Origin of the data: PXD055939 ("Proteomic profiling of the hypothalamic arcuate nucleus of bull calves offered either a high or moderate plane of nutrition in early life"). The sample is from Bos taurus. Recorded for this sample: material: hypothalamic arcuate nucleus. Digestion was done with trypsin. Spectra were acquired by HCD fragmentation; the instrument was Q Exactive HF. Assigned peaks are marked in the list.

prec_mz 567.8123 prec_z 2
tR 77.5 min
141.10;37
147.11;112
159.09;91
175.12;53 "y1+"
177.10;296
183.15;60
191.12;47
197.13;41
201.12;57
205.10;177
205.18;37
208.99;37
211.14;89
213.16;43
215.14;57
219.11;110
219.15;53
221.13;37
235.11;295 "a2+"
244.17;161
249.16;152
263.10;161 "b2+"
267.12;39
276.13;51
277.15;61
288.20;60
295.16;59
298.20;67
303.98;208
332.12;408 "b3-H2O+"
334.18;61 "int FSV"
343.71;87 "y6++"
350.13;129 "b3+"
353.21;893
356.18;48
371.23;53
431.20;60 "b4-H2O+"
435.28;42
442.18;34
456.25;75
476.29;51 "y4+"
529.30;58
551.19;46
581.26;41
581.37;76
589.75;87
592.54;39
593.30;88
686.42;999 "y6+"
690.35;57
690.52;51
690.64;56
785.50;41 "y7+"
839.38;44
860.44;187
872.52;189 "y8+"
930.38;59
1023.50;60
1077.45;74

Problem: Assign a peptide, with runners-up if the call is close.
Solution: DFSVPLTISR (99%)

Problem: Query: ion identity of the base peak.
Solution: m/z 686.42 is y6+: the last 6 residues (PLTISR), charge 1+.

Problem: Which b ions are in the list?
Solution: b2 and b3.

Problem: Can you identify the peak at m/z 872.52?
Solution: Ion: y8+. m/z: 872.52. Corresponds to the last 8 residues (SVPLTISR), charge 1+.